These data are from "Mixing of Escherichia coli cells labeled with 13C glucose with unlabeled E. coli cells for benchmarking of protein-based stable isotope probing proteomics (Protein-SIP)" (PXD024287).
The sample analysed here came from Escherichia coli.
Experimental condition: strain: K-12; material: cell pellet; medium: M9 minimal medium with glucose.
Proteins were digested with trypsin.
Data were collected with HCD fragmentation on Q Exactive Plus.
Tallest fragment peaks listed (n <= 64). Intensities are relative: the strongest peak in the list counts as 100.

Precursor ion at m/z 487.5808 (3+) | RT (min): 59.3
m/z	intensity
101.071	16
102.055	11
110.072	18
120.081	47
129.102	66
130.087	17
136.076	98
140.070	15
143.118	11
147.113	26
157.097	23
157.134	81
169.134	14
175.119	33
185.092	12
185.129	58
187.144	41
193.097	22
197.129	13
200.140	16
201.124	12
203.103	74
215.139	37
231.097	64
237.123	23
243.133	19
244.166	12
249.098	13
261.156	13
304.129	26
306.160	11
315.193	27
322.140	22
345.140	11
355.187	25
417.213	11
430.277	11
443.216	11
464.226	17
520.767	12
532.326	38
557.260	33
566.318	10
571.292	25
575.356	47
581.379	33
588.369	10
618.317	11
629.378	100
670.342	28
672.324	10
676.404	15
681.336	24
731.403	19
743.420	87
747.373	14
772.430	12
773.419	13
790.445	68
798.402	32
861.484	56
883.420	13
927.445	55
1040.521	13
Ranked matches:
1. VGYTIEQINHMR (99%)
Modified residues: none
Molecular formula: C63H101N19O19S
Calculated monoisotopic mass: 1459.7242 Da
Precursor error: -2.5 ppm
Explained intensity: 32%
Backbone bonds with an ion: 11 of 11
Protein match: Protein SopA (sopA, P62557)
Position in protein: 80-91
Taxon: Escherichia coli
Ions assigned:
- 175.12: y1
- 306.16: y2
- 443.22: y3
- 557.26: y4
- 670.34: y5
- 798.40: y6
- 927.45: y7
- 464.23: y7^2+
- 1040.52: y8
- 520.77: y8^2+
- 571.29: y9^2+
- 681.34: y11^2+
- 157.10: b2
- 672.32: y11-18^2+
- 129.10: a2
- 304.13: internal-GYT-18
- 322.14: internal-GYT
- 101.07: Q immonium
- 102.06: E immonium
- 110.07: H immonium
- 136.08: Y immonium
Probably co-isolated: IANTPAFIK (2+, m/z 487.79): y1 147.11, b2 185.13, y5 575.36, y6 676.40, y7 790.45, y8 861.48